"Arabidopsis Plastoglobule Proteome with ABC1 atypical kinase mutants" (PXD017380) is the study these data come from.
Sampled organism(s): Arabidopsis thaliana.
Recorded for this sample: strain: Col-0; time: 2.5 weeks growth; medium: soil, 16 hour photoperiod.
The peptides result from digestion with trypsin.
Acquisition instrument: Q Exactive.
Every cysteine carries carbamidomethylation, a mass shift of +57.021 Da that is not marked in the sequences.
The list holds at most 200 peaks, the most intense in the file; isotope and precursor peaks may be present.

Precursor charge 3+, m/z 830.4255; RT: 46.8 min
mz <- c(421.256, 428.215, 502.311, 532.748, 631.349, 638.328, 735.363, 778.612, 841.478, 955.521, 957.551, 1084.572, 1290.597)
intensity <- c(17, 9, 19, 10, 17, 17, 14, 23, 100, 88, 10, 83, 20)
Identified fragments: 631.349: y5, 841.478: y7, 955.521: y8, 1084.572: y9
Sequence: STQSILAANGFDSLENPLEDLVR
Reliability: toss-up, 60%